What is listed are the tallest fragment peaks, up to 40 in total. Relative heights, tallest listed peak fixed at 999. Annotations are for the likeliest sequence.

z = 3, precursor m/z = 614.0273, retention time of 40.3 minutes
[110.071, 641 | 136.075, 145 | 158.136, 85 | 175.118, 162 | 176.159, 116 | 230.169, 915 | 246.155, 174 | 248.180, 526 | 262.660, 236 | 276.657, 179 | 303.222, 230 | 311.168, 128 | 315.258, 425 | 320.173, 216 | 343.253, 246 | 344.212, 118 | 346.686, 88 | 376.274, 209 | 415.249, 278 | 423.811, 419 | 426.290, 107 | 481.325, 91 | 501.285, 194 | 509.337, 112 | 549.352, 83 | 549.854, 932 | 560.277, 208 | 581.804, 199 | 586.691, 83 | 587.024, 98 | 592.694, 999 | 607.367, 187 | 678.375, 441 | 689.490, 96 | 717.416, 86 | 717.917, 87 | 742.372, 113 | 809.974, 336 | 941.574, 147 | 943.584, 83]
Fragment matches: y1+ = 376.274; y3++ = 423.811; y4++ = 481.325; y5++ = 549.854; y6++ = 607.367; b1+ = 343.253; b4+ = 742.372; b2-CH4SO+ = 426.290; b4-CH4SO+ = 678.375; a1+ = 315.258; parent-CH4SO+++ = 592.694; imm(H) = 110.071; whole tag = 230.169
Candidate peptides:
#1 (tmt)-IM(ox)HN(deam)HDK(tmt)LK(tmt) - strong
Mods: a TMT 6/10/11-plex tag on the N-terminus, oxidation on M2, deamidation on N4, a TMT 6/10/11-plex tag on K7 and a TMT 6/10/11-plex tag on K9
Chemical formula: C73[13C]12H141N18[15N]3O21S
Precursor mass error: -2.4 ppm
Intensity explained: 56%
Bond coverage: 6 of 8
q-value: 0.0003
Protein: Phosphatidylinositol 3-kinase regulatory subunit alpha (Pik3r1, P26450)
Residues: 524-532
Species: Mus musculus
Observed mass: 1839.060 Da

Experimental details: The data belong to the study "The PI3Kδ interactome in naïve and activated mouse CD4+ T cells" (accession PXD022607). Sample species: Mus musculus. Sample details: material: CD4+ T cell blasts; extract: streptavidin affinity purification; mixed: p110δ-AviTag vs control pull-down, unstimulated vs TCR-stimulated. Proteolytic enzyme: trypsin. Note that the data were acquired on Q Exactive Plus with HCD fragmentation.